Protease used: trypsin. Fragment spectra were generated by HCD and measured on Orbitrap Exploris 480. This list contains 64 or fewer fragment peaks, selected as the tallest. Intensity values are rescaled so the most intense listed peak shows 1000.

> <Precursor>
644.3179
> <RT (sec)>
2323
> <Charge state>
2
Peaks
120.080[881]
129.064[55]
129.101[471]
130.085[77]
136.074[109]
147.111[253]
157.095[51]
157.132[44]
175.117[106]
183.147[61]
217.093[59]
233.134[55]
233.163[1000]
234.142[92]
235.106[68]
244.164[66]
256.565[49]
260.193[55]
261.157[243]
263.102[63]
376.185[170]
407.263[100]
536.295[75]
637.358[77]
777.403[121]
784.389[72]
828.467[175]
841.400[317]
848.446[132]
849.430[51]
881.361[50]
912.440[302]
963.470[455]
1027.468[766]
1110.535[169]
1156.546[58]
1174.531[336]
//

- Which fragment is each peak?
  {"147.11": "y1 +K", "260.19": "y2 +L", "407.26": "y3 +F", "536.30": "y4 +E", "637.36": "y5 +T", "784.39": "y6 +M[Oxidation]", "841.40": "y7 +G", "912.44": "y8 +A", "1027.47": "y9 +D", "1174.53": "y10 +F", "261.16": "b2 +IF", "376.19": "b3 +D", "881.36": "b8", "129.10": "y1-18", "130.09": "y1-17", "777.40": "y7-64", "848.45": "y8-64", "963.47": "y9-64", "1110.54": "y10-64", "233.16": "a2", "129.06": "internal AG", "235.11": "internal FD-28", "263.10": "internal FD", "120.08": "imm(F)"}

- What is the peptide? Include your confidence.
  {"IFDAGM[Oxidation]TEFLK": "99%"}

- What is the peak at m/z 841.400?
  Identity of m/z 841.400: y7 - the last 7 residues (GMTEFLK), charge 1+.

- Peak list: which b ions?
  b2, b3 and b8.